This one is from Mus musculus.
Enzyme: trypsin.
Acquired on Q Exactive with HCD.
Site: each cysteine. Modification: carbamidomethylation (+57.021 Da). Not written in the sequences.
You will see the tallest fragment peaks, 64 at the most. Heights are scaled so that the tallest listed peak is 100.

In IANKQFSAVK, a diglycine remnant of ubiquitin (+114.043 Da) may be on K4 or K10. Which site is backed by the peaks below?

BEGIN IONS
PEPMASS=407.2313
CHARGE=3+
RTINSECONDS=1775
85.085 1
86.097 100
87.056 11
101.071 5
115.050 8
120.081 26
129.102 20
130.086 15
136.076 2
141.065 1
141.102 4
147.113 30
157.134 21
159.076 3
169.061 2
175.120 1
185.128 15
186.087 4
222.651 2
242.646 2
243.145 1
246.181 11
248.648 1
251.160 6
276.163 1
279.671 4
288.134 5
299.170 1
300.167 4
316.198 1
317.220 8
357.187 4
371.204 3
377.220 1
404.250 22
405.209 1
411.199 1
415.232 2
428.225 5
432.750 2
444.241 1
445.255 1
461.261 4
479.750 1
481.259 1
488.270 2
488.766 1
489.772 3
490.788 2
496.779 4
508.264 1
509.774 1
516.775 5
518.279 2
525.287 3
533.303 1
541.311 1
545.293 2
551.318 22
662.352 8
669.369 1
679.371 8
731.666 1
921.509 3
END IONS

The site that agrees with y1 at 147.113, y4 at 404.250 and y5 at 551.318 is K4 and not K10. K4 is the modified position, so the peptide reads IANK[+114.0429]QFSAVK.

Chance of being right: 0.99
Annotated peaks: 86.097 immonium L/I; 147.113 y1; 120.081 immonium F; 404.250 y4; 551.318 y5; 157.134 a2; 129.102 y1-H2O; 130.086 y1-NH3; 185.128 b2; 87.056 immonium N; 246.181 y2; 317.220 y3; 662.352 y6-NH3; 679.371 y6; 428.225 int ANK[+114.0429]; 101.071 immonium Q; 186.087 int AN; 357.187 int NK[+114.0429]; 461.261 y7^2; 159.076 int SA; 921.509 y7; 371.204 int K[+114.0429]Q; 518.279 y8^2; 545.293 y9-NH3^2; 669.369 b5; 276.163 y5^2; 509.774 y8-NH3^2; 299.170 b3; 541.311 b4; 141.065 int SA-H2O; 533.303 y5-H2O